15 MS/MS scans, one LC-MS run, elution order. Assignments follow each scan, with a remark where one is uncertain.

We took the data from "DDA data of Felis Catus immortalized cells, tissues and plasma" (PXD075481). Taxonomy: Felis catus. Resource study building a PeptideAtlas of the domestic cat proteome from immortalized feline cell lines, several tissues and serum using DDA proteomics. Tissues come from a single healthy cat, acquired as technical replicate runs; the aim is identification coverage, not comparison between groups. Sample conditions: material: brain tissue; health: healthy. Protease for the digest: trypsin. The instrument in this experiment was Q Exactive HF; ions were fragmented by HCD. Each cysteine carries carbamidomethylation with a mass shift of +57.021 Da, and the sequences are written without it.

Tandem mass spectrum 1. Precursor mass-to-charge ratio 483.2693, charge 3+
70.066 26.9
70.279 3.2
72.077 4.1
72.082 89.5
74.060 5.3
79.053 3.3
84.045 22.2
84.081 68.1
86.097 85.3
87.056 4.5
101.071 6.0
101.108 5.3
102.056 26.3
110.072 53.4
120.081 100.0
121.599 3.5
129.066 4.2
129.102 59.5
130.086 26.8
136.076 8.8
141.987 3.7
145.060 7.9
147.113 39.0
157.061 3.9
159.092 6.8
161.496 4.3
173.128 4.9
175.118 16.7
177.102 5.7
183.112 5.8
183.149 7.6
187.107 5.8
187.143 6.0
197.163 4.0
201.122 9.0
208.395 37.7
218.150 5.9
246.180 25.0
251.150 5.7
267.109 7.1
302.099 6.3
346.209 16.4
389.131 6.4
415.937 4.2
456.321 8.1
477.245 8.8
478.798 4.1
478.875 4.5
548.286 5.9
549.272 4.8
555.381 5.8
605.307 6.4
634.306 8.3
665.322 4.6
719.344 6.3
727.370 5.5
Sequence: KITLVSSGGGAMGAAK (prob. 0.99)
Mass error: -0.3 ppm; Residues the ladder does not order: K1-I2, T3-L4, G13-A14
Peak labels: 72.082 V immonium; 74.060 y1++; 84.081 K-NH3 immonium; 86.097 L/I immonium; 101.108 a1; 121.599 b2++; 129.102 y1-H2O; 130.086 y1-NH3; 147.113 y1; 201.122 y2-NH3; 218.150 y2; 346.209 y4; 456.321 b4; 477.245 y5; 548.286 y6; 555.381 b5; 605.307 y7; 719.344 y9

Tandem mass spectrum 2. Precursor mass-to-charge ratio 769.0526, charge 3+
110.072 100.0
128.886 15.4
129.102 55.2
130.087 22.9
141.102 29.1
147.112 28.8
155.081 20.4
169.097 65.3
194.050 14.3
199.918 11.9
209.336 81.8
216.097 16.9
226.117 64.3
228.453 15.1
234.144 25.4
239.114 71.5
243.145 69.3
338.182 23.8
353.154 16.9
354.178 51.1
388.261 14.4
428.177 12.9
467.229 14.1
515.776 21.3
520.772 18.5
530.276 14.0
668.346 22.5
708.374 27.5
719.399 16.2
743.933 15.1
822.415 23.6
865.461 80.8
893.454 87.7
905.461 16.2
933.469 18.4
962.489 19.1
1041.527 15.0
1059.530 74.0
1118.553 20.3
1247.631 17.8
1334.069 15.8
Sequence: AGARPGGTPGAPAGQPGADGESVLSK (prob. 0.90)
Mass error: -4.3 ppm; Residues the ladder does not order: A1-T8, P9-G10, P12-G14, A18-D19, G20-L24
Peak labels: 129.102 y1-H2O; 130.087 y1-NH3; 147.112 y1; 216.097 internal-GGT; 226.117 internal-PGA; 234.144 y2; 354.178 internal-PAGQ; 530.276 y11++; 668.346 b8; 719.399 y7; 822.415 b10; 865.461 a11; 893.454 b11; 905.461 y9; 962.489 y10; 1041.527 y11-H2O; 1059.530 y11; 1118.553 b14

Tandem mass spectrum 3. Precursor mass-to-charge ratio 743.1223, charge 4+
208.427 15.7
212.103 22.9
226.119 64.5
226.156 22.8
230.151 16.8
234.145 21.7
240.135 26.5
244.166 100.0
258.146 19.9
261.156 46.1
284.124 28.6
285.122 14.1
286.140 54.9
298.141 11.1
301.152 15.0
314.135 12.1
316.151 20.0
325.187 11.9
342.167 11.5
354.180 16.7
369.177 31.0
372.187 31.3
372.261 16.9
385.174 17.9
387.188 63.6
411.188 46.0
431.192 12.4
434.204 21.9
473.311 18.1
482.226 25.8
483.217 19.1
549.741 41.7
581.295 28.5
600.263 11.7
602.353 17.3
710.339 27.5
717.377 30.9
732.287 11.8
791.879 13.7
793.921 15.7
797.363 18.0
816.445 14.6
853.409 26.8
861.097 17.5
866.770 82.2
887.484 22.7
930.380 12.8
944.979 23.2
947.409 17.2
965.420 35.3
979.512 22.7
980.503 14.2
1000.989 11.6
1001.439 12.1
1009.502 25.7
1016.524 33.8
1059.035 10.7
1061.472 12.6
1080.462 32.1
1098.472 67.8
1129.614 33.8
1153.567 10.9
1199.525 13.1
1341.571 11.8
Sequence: ATAQPPTDAVESSQAEEKIEAVDETKPK (prob. 0.99)
Mass error: +3.0 ppm; Residues the ladder does not order: A1-Q4, P5-A9, S12-Q14, A15-K18, P27-K28
Peak labels: 226.119 b3-H2O; 226.156 y2-H2O; 244.166 y2; 286.140 internal-DAV; 298.141 internal-VES-H2O; 301.152 internal-TAQ; 314.135 internal-PTD; 316.151 internal-VES; 354.180 b4-H2O; 369.177 internal-EEK-H2O; 372.187 b4; 372.261 y3; 385.174 internal-PTDA; 387.188 internal-EEK; 411.188 internal-PPTD; 473.311 y4; 482.226 internal-PPTDA; 581.295 internal-PPTDAV; 602.353 y5; 717.377 y6; 793.921 y14++; 816.445 y7; 853.409 b9; 866.770 y24+++; 887.484 y8; 944.979 y17++; 1000.989 y18-NH3++; 1009.502 y18++; 1016.524 y9; 1059.035 y19++; 1129.614 y10

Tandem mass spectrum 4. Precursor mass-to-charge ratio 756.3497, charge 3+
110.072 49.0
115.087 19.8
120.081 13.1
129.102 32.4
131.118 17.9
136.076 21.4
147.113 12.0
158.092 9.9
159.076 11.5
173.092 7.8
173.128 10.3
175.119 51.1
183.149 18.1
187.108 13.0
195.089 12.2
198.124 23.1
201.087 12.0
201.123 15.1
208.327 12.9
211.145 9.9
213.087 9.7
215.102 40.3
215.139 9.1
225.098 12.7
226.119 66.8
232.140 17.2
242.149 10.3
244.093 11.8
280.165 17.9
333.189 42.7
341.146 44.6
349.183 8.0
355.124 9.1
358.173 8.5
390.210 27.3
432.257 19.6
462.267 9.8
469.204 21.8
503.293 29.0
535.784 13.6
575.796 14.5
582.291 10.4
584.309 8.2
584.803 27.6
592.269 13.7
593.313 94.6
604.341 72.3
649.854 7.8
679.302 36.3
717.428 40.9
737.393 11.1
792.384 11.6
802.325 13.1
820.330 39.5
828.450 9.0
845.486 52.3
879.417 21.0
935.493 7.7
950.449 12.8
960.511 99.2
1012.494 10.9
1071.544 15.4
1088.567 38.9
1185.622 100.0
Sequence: HSFMSTEPLSAEASLSSDSQR (prob. 0.90)
Mass error: +4.4 ppm; Residues the ladder does not order: H1-S2, F3-E7, P8-E12, S17-D18, S19-Q20
Peak labels: 110.072 H immonium; 120.081 F immonium; 158.092 y1-NH3; 175.119 y1; 225.098 b2; 390.210 y3; 592.269 y5; 679.302 y6; 792.384 y7; 802.325 b7-H2O; 820.330 b7; 879.417 y8; 950.449 y9
Probable co-eluting peptide: VDLPQDQLTAVTGR, 2+, precursor 756.91. Ions: 215.102 b2; 232.140 y2; 333.189 y3; 432.257 y4; 503.293 y5; 604.341 y6; 717.428 y7; 845.486 y8; 960.511 y9; 1088.567 y10; 1185.622 y11

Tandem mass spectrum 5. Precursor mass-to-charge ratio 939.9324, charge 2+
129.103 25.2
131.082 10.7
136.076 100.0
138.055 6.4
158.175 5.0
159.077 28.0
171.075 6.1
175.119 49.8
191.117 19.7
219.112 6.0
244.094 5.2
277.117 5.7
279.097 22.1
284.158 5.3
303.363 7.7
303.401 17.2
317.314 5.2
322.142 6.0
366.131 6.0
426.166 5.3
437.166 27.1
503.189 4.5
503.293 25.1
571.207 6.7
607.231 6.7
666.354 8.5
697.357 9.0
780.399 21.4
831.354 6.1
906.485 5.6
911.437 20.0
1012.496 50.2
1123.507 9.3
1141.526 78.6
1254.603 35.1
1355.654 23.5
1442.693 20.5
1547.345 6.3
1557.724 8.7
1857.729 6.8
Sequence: SAYDSTIETMNYSQIR (prob. 0.99)
Mass error: +2.0 ppm; Residues the ladder does not order: S1-A2, S13-I15
Peak labels: 131.082 a2; 136.076 Y immonium; 159.077 b2; 175.119 y1; 279.097 internal-YD; 322.142 b3; 366.131 internal-YDS; 437.166 b4; 503.293 y4; 607.231 b6-H2O; 666.354 y5; 780.399 y6; 911.437 y7; 1012.496 y8; 1123.507 y9-H2O; 1141.526 y9; 1254.603 y10; 1355.654 y11; 1442.693 y12; 1557.724 y13

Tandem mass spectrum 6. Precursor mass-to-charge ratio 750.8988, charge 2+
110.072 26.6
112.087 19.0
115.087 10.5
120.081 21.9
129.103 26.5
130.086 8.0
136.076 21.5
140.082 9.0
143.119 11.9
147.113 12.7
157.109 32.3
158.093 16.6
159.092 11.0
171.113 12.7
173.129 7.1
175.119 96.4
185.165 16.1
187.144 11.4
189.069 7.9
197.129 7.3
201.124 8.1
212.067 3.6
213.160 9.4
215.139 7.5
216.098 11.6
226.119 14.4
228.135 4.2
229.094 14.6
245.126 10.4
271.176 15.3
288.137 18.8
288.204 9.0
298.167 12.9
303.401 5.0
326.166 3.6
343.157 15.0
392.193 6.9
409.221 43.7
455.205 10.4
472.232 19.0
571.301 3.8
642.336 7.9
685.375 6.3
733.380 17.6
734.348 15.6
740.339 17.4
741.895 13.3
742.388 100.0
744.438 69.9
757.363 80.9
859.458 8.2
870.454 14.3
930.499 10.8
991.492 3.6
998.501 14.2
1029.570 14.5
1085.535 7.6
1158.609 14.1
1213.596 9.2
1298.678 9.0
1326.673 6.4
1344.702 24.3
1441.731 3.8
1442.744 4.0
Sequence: RWEVADLQSQLR (prob. 0.99)
Mass error: -1.0 ppm; Residues the ladder does not order: none
Peak labels: 112.087 R-NH3 immonium; 143.119 internal-VA-CO; 157.109 y1-H2O; 158.093 y1-NH3; 159.092 W immonium; 171.113 internal-VA; 175.119 y1; 216.098 internal-QS; 271.176 y2-NH3; 288.204 y2; 326.166 b2-NH3; 455.205 b3-NH3; 472.232 b3; 571.301 b4; 642.336 b5; 740.339 b6-NH3; 741.895 parent-H2O++; 742.388 parent-NH3++; 744.438 y6; 757.363 b6; 859.458 y7; 870.454 b7; 930.499 y8; 998.501 b8; 1029.570 y9; 1085.535 b9; 1158.609 y10; 1213.596 b10; 1298.678 a11; 1326.673 b11; 1344.702 y11

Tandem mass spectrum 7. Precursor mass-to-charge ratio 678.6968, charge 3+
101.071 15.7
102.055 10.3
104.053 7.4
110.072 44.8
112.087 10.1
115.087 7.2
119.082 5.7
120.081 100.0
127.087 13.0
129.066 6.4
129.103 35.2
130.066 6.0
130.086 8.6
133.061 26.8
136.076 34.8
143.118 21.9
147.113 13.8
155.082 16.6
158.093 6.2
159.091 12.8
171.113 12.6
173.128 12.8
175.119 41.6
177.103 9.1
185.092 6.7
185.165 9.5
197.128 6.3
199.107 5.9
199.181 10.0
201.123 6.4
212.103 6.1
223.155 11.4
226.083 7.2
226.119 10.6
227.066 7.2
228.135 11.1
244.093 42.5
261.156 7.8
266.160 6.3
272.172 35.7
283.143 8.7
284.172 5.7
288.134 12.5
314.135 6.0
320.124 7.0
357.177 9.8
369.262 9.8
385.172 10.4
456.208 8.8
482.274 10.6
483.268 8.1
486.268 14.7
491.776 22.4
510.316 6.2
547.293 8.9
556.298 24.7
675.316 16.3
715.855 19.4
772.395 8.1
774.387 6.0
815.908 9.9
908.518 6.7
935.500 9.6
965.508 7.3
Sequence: DQLIQNLLKEDHTPQNK (prob. 0.90)
Mass error: +7.1 ppm; Residues the ladder does not order: D1-Q2, I4-T13, P14-Q15
Peak labels: 101.071 Q immonium; 102.055 E immonium; 110.072 H immonium; 129.103 y1-H2O; 130.086 y1-NH3; 147.113 y1; 226.083 b2-H2O; 227.066 b2-NH3; 244.093 b2; 261.156 y2; 357.177 b3; 486.268 y4; 774.387 y13-NH3++

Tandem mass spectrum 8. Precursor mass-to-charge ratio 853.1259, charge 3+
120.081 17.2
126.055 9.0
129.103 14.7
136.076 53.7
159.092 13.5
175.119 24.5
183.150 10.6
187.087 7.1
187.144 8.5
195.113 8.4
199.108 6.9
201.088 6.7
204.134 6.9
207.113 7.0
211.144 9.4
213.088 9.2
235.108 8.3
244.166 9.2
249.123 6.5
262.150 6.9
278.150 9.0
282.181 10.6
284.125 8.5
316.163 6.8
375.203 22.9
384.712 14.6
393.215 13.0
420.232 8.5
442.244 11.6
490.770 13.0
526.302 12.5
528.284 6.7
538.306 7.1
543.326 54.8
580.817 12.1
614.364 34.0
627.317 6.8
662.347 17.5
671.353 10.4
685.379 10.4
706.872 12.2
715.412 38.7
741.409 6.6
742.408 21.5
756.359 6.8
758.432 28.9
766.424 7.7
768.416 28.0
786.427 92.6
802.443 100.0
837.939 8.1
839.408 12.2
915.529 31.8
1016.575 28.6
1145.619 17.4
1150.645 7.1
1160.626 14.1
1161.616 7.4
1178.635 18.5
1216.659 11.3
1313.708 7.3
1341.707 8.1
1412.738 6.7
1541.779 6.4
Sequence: RPLGNFTPPPTYAETLSTAPLASR (prob. 0.99)
Mass error: +8.7 ppm; Residues the ladder does not order: R1-N5, P10-T11, P20-A22
Peak labels: 120.081 F immonium; 136.076 Y immonium; 175.119 y1; 183.150 internal-PL-CO; 195.113 internal-PP; 199.108 internal-TP; 201.088 internal-AE; 207.113 internal-YA-CO; 211.144 internal-PL; 235.108 internal-YA; 249.123 internal-FT; 262.150 y2; 282.181 internal-APL; 316.163 y3-NH3; 384.712 b7-H2O++; 393.215 y8-NH3++; 442.244 b8++; 490.770 b9++; 526.302 y5-NH3; 538.306 b5; 543.326 y5; 580.817 b11-H2O++; 614.364 y6; 627.317 internal-PPPTYA; 662.347 b12-H2O++; 671.353 b12++; 685.379 b6; 706.872 b13++; 715.412 y7; 758.432 a7; 768.416 b7-H2O; 786.427 b7; 802.443 y8; 837.939 y16++; 915.529 y9; 1016.575 y10; 1145.619 y11; 1150.645 a11; 1160.626 b11-H2O; 1161.616 b11-NH3; 1178.635 b11; 1216.659 y12; 1313.708 a12; 1341.707 b12; 1412.738 b13; 1541.779 b14

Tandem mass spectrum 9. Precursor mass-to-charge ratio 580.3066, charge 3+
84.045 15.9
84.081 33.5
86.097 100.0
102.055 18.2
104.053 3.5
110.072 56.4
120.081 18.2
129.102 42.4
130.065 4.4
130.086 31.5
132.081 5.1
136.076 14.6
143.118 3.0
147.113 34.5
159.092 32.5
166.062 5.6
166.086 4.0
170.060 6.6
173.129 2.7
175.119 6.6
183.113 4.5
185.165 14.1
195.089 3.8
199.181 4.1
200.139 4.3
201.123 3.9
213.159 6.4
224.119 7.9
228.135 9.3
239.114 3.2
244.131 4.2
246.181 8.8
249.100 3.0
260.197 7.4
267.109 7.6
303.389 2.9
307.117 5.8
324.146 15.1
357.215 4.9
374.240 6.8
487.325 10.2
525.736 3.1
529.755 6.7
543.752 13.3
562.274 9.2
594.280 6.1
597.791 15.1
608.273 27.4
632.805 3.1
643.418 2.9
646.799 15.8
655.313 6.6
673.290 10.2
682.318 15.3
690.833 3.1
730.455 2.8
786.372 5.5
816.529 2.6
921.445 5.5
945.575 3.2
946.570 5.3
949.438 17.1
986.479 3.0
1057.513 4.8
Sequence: WHESIREELEALVK (prob. 0.90)
Mass error: -4.0 ppm; Residues the ladder does not order: W1-H2, E3-E10
Peak labels: 84.045 E-H2O immonium; 84.081 K-NH3 immonium; 86.097 L/I immonium; 102.055 E immonium; 110.072 H immonium; 129.102 y1-H2O; 130.086 y1-NH3; 147.113 y1; 159.092 W immonium; 173.129 internal-SI-CO; 183.113 internal-SI-H2O; 185.165 internal-LV-CO; 201.123 internal-SI; 213.159 internal-LV; 239.114 internal-HE-CO; 246.181 y2; 249.100 internal-HE-H2O; 267.109 internal-HE; 324.146 b2; 525.736 b8-NH3++; 646.799 b10-NH3++; 655.313 b10++; 682.318 b11-NH3++; 690.833 b11++
Probable co-eluting peptide: TREGNDLYHEMIESGVINLK, 4+, precursor 580.30. Ions: 260.197 y2; 374.240 y3; 487.325 y4; 643.418 y6; 673.290 b6; 786.372 b7; 949.438 b8

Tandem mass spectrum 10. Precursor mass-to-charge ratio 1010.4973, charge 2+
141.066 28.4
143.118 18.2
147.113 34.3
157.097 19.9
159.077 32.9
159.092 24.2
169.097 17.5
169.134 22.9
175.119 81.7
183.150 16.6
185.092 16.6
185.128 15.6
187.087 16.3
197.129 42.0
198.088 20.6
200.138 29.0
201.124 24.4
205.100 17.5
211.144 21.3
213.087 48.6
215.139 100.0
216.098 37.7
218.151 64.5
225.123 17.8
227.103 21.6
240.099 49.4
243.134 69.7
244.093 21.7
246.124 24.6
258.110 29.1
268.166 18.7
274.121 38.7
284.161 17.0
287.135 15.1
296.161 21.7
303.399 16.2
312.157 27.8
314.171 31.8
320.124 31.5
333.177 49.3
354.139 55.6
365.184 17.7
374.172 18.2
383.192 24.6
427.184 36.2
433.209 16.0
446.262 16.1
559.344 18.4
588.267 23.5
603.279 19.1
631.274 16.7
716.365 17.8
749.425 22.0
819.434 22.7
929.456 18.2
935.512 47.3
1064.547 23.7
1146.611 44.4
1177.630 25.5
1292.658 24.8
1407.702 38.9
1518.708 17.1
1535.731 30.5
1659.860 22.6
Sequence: EQNLQDDLEWYQALVR (prob. 0.99)
Mass error: +5.1 ppm; Residues the ladder does not order: E1-Q2, N3-L4, Y11-V15
Peak labels: 159.092 W immonium; 175.119 y1; 240.099 b2-H2O; 258.110 b2; 354.139 b3-H2O; 749.425 y6; 935.512 y7; 1064.547 y8; 1177.630 y9; 1292.658 y10; 1407.702 y11; 1518.708 y12-NH3; 1535.731 y12

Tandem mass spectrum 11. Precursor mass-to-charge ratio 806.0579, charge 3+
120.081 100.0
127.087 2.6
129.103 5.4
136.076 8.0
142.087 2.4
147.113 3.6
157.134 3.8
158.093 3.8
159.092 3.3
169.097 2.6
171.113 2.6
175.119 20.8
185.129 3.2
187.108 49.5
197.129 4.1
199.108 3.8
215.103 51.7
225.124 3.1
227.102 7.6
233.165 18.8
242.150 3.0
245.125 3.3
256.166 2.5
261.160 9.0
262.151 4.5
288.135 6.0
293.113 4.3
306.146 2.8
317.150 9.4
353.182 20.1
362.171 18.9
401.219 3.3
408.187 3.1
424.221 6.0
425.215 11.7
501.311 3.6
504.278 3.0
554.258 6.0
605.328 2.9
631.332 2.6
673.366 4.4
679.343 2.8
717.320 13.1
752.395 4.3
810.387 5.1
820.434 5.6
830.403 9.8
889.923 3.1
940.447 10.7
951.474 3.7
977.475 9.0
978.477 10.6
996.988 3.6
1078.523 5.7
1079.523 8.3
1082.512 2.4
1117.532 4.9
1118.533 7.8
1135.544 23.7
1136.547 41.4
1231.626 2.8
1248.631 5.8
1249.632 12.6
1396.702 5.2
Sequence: [-17.0265]-QLQALTCDLESLRGTNESLER (prob. 0.90)
Mass error: -7.5 ppm; Residues the ladder does not order: Q1-L2, C7-D8, L9-E10, S11-E17, S18-E20
Peak labels: 158.093 y1-NH3; 175.119 y1; 197.129 a2; 225.124 b2; 353.182 b3; 424.221 b4; 504.278 y4; 631.332 y11++; 752.395 y13++; 830.403 y7-H2O; 889.923 y15++; 940.447 y16++; 996.988 y17++
Probable co-eluting peptide: DVFLGTFLYEYSR, 2+, precursor 805.40. Ions: 215.103 b2; 262.151 y2; 362.171 b3; 425.215 y3; 554.258 y4; 717.320 y5; 977.475 y7; 1078.523 y8; 1135.544 y9; 1248.631 y10

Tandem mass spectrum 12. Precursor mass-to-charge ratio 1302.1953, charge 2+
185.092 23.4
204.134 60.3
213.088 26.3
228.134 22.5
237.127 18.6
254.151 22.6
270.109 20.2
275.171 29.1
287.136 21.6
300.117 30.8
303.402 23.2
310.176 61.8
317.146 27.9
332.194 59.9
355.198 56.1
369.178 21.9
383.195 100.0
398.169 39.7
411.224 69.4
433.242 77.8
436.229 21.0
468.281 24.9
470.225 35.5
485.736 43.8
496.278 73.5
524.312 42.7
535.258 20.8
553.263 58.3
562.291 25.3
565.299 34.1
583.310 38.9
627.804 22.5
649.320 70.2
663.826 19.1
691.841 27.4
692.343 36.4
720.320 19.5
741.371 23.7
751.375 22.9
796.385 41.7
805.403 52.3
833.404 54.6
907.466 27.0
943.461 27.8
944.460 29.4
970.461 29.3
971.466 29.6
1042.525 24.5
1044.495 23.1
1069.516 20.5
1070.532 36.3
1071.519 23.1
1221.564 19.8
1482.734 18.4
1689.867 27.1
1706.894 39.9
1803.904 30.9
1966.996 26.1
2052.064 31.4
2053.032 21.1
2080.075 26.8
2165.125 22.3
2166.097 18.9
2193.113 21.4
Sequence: [-17.0265]-QSALISWQPPRAEIENYILTYK (prob. 0.99)
Mass error: +12.6 ppm; Residues the ladder does not order: Q1-A3, W7-Q8, P9-E15, Y21-K22
Peak labels: 270.109 b3; 310.176 y2; 355.198 a4; 383.195 b4; 411.224 y3; 468.281 a5; 496.278 b5; 524.312 y4; 565.299 b6-H2O; 583.310 b6; 751.375 b7-H2O; 1689.867 b15; 1706.894 y14; 1803.904 b16; 1966.996 b17; 2052.064 a18; 2080.075 b18; 2193.113 b19

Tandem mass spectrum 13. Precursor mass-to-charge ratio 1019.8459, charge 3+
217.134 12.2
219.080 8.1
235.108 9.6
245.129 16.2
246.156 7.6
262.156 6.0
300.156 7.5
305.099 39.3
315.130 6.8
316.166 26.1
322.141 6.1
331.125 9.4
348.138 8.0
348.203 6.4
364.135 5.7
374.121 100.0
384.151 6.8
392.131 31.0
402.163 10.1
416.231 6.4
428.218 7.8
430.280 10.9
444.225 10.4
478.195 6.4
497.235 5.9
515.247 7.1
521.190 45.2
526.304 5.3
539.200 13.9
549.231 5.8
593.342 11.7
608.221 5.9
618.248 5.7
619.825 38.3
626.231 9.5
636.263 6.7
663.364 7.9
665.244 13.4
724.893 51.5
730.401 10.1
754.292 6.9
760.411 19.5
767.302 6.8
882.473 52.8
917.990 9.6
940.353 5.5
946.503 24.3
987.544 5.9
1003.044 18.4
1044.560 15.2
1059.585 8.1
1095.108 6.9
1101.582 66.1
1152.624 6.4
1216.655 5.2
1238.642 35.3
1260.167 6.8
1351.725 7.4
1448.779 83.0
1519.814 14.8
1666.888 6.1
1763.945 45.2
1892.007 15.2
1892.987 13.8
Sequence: [+42.0106]-MMSFSGADALLGAPFAPLHGGGSLHYALAR (prob. 0.99)
Mass error: +5.2 ppm; Residues the ladder does not order: M1-M2, G6-A7, G22-L24, A27-L28, A29-R30
Peak labels: 217.134 internal-PF-CO; 219.080 internal-MS; 235.108 internal-SF; 245.129 internal-PF; 246.156 y2; 300.156 internal-DAL; 305.099 b2; 315.130 internal-GADA; 316.166 internal-APF; 322.141 internal-SFS; 331.125 internal-SGAD; 348.203 internal-PLH; 364.135 a3; 374.121 b3-H2O; 392.131 b3; 430.280 y4; 521.190 b4-H2O; 526.304 internal-PFAPL; 539.200 b4; 593.342 y5; 608.221 b5-H2O; 619.825 y12++; 626.231 b5; 663.364 internal-PFAPLH; 665.244 b6-H2O; 724.893 y14++; 730.401 y6; 754.292 b7; 760.411 y15++; 882.473 y17++; 917.990 y18++; 940.353 b9; 946.503 y19++; 987.544 y9; 1003.044 y20++; 1044.560 y10; 1059.585 y21++; 1095.108 y22++; 1101.582 y11; 1152.624 y23++; 1216.655 y25++; 1238.642 y12; 1260.167 y26++; 1351.725 y13; 1448.779 y14; 1519.814 y15; 1666.888 y16; 1763.945 y17; 1892.007 y19

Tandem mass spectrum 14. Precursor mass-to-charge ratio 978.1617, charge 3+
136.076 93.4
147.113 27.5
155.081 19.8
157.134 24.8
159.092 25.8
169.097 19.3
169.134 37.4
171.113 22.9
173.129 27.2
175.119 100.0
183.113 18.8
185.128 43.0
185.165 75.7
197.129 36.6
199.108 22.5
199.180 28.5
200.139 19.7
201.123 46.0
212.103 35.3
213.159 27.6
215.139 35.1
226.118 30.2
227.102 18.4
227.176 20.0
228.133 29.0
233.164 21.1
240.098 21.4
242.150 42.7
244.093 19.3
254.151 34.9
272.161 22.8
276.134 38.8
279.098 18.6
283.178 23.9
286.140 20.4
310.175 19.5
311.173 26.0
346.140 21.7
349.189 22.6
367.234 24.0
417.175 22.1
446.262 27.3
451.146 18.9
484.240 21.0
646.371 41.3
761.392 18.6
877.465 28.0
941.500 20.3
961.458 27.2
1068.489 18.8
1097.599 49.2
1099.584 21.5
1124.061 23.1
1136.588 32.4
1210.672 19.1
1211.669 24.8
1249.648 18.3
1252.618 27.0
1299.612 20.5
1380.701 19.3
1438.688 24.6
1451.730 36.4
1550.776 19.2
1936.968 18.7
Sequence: AGFITPVPGGVGPMTVAMLMQSTVESAKR (prob. 0.90)
Mass error: -13.2 ppm; Residues the ladder does not order: A1-F3, I4-V7, P8-V11, G12-T15, M20-Q21, S22-K28
Peak labels: 175.119 y1; 276.134 b3; 877.465 y8; 1124.061 y22++; 1136.588 y10; 1249.648 y11; 1380.701 y12; 1451.730 y13; 1550.776 y14; 1936.968 y18

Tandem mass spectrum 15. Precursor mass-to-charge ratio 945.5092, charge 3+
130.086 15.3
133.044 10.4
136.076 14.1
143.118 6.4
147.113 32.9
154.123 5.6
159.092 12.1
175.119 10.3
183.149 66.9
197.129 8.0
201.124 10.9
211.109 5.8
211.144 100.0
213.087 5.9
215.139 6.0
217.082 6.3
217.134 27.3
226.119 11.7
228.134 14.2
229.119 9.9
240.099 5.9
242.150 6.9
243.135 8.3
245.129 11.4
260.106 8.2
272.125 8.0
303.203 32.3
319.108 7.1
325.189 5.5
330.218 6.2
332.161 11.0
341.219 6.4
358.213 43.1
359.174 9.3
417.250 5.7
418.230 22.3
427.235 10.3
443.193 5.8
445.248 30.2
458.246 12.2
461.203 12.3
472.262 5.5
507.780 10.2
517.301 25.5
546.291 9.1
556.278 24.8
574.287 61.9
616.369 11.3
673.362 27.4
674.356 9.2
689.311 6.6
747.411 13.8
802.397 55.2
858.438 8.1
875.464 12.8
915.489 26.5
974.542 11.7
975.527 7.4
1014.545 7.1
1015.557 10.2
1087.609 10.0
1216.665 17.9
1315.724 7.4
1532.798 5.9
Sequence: MAALTEGLARDKGALGHQVLQLEQER (prob. 0.60); or none of these (prob. 0.40)
Peak labels: 175.119 y1; 272.125 y4-H2O++; 458.246 y7++; 507.780 b10++; 556.278 b11-H2O++; 674.356 y5; 802.397 y6; 858.438 b9; 915.489 y7; 1014.545 b10; 1015.557 y18-H2O++